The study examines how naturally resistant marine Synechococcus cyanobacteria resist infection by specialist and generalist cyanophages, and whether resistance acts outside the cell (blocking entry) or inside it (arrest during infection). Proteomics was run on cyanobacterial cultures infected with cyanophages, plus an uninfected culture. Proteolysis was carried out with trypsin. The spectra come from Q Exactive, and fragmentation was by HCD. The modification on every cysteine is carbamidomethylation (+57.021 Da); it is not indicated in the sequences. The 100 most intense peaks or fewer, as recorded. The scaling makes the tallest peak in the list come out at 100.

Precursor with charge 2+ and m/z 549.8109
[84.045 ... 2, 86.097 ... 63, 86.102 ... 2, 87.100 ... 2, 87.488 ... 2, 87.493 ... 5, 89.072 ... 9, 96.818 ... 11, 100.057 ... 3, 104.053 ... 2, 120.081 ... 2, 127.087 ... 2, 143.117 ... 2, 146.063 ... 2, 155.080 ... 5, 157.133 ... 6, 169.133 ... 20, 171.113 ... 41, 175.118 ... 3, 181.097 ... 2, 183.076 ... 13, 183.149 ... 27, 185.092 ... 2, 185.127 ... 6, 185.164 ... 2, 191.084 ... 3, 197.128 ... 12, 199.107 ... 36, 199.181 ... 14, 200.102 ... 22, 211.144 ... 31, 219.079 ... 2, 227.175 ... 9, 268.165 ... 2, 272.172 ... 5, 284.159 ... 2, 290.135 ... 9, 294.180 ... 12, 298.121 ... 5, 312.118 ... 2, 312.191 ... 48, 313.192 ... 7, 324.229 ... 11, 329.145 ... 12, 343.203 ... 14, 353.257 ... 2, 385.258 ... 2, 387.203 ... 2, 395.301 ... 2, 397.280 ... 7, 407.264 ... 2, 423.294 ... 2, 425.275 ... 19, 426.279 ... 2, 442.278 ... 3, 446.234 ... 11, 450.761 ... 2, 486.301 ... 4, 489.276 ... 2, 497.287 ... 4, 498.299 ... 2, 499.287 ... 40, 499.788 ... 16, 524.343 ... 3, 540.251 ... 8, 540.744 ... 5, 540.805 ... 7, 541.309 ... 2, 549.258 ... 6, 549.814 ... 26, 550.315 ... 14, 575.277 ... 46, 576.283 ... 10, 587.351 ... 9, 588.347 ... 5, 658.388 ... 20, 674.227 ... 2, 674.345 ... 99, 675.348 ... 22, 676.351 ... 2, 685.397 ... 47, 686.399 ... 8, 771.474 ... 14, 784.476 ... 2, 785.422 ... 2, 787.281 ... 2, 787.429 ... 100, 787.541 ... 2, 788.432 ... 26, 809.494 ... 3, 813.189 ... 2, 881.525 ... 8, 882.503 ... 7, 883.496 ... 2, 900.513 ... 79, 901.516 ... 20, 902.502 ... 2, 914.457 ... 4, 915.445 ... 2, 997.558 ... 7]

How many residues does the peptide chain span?
A total of 10 residues.

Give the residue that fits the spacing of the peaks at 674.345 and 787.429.
Delta = 113.084; match: leucine or isoleucine (L/I) (residue mass 113.084).

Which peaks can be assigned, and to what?
84.045: imm. E-H2O, 86.097: imm. L/I, 87.100: imm. L/I iso1, 171.113: a2, 181.097: b2-H2O, 183.149: int(PL-CO), 185.092: int(PS), 199.107: b2, 199.181: int(LL-CO), 211.144: int(PL), 227.175: int(LL), 290.135: y3, 294.180: b3-H2O, 312.191: b3, 313.192: b3 iso1, 324.229: int(PLL), 397.280: a4, 407.264: b4-H2O, 423.294: int(PLLV), 425.275: b4, 426.279: b4 iso1, 446.234: y4, 450.761: y8 2+, 497.287: b9 2+, 498.299: int(LVER), 499.287: y9 2+, 499.788: y9 2+ iso1, 524.343: b5, 540.805: p-H2O 2+, 541.309: p-H2O 2+ iso1, 549.814: p 2+, 550.315: p 2+ iso1, 575.277: y5, 576.283: y5 iso1, 674.345: y6, 675.348: y6 iso1, 676.351: y6 iso2, 787.429: y7, 788.432: y7 iso1, 809.494: b7, 882.503: y8-H2O, 900.513: y8, 901.516: y8 iso1, 997.558: y9

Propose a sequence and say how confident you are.
TPLLVERPSS (very strong, 99%)
Probable second peptide in the scan: AQELATTLPR, 2+, precursor 550.31. Ions: 175.118: y1, 200.102: b2, 272.172: y2, 329.145: b3, 385.258: y3, 486.301: y4, 587.351: y5, 658.388: y6, 771.474: y7